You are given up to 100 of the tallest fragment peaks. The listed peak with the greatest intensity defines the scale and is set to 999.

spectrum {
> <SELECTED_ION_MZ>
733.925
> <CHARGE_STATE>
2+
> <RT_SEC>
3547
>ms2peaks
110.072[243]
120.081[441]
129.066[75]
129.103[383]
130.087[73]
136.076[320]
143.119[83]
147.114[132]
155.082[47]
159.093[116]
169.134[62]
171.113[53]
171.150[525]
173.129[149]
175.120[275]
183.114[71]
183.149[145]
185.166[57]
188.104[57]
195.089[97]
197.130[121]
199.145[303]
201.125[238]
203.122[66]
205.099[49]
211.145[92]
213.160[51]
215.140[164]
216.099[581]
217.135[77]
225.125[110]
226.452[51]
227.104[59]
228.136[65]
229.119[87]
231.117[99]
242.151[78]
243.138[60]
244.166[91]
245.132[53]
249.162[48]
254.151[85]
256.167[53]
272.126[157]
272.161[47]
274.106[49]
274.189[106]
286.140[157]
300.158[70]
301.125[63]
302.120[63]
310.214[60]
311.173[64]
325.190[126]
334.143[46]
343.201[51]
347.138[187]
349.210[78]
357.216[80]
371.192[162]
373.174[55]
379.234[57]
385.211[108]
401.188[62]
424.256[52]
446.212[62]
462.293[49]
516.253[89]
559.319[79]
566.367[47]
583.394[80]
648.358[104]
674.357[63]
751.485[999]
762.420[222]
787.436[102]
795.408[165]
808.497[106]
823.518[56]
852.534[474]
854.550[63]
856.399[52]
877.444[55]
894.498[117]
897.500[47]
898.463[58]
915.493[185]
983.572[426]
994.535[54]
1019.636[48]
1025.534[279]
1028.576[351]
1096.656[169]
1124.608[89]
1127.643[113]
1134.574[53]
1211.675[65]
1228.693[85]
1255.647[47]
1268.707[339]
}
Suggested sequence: VVGDLMTPAPLVVR
P(correct): 0.99
Other contenders: none
PTMs: none; Calculated monoisotopic mass: 1465.8327 Da; Measured neutral mass: 1465.835 Da
Matched peaks: 171.15 a2; 175.12 y1; 199.15 b2; 256.17 b3; 272.13 int. VGD; 274.19 y2; 286.14 int. GDL; 310.21 int. PLV; 343.20 a4; 371.19 b4; 379.23 int. PAPL; 385.21 int. VGDL; 401.19 int. MTPA; 566.37 y5-17; 583.39 y5; 751.49 y7; 795.41 b8-18; 852.53 y8; 983.57 y9; 1096.66 y10; 1211.68 y11; 1268.71 y12

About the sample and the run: Cleaved with trypsin. MS/MS fragmentation: HCD.